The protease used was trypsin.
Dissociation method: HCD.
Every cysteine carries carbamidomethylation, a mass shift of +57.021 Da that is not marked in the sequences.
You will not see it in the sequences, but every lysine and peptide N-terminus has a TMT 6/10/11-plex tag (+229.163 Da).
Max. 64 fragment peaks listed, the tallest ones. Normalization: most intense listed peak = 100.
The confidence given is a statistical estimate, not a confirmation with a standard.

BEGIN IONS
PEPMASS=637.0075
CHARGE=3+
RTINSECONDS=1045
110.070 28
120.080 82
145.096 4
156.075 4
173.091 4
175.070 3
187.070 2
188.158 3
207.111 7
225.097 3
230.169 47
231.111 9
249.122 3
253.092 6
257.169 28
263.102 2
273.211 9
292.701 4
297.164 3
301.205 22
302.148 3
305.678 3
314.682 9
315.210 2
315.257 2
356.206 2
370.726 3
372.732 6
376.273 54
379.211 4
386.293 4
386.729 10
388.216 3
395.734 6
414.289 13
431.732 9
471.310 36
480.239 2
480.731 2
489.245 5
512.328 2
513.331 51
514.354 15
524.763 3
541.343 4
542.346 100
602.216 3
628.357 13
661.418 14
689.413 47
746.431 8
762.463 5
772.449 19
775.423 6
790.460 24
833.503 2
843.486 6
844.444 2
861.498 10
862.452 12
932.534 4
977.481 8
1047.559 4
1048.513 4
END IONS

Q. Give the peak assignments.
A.
376.273 → y(1)
513.331 → y(2)
257.169 → y(2)^2
628.357 → y(3)
314.682 → y(3)^2
775.423 → y(4)
388.216 → y(4)^2
862.452 → y(5)
431.732 → y(5)^2
977.481 → y(6)
489.245 → y(6)^2
1048.513 → y(7)
524.763 → y(7)^2
301.205 → b(1)
414.289 → b(2)
471.310 → b(3)
542.346 → b(4)
689.413 → b(5)
790.460 → b(6)
861.498 → b(7)
932.534 → b(8)
1047.559 → b(9)
305.678 → y(3)-H2O^2
379.211 → y(4)-H2O^2
844.444 → y(5)-H2O
480.239 → y(6)-H2O^2
480.731 → y(6)-NH3^2
772.449 → b(6)-H2O
843.486 → b(7)-H2O
273.211 → a(1)
386.293 → a(2)
514.354 → a(4)
661.418 → a(5)
762.463 → a(6)
833.503 → a(7)
145.096 → int TA-CO
173.091 → int TA
187.070 → int AD
225.097 → int DH-CO
231.111 → int FT-H2O
249.122 → int FT
253.092 → int DH
263.102 → int FD
110.070 → Imm-H
120.080 → Imm-F
230.169 → cleaved tag

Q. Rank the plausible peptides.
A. AIGAFTAADSFDHK
ID confidence: 0.99

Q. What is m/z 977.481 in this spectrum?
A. It is y(6) at m/z 977.481: the last 6 residues (DSFDHK), charge 1+.

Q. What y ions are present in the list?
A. y1, y2, y3, y4, y5, y6 and y7.

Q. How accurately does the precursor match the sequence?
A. theoretical_mz=637.0122; error=-7.3 ppm.